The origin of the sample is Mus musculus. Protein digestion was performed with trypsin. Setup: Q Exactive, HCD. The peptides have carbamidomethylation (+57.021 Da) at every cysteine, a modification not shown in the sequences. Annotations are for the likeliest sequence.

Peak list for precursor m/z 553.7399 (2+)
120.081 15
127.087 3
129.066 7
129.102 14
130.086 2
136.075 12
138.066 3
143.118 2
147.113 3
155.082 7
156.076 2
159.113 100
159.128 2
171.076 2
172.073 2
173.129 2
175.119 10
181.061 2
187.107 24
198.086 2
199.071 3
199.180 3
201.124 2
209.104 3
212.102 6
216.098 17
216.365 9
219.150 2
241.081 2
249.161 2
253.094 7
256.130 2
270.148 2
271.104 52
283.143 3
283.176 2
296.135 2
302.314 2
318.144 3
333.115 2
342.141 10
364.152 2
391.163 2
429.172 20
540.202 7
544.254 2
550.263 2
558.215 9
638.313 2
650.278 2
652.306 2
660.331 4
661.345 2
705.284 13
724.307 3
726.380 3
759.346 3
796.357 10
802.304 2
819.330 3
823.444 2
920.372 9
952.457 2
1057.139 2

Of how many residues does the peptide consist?
A total of 10 residues.

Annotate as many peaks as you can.
120.081: F immonium; 159.113: a2; 173.129: int(VT-CO); 187.107: b2; 198.086: int(TN-H2O); 201.124: int(VT); 209.104: int(AH); 216.098: int(TN); 253.094: y2-H2O; 270.148: b3-H2O; 271.104: y2; 296.135: int(SAH); 342.141: y3; 364.152: int(FES); 391.163: int(NFE); 429.172: y4; 540.202: y5-H2O; 558.215: y5; 705.284: y6; 802.304: y7-NH3; 819.330: y7; 920.372: y8

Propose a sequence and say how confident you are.
SVTNFESAHD
Conf.: 0.99

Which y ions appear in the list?
y2, y3, y4, y5, y6, y7 and y8.

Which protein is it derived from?
Protein-glutamine gamma-glutamyltransferase 4 (Tgm4, Q8BZH1), residues 275 to 284.

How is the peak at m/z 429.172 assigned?
At m/z 429.172: y4, corresponding to the last 4 residues (SAHD), charge 1+.

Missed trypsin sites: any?
No missed cleavages.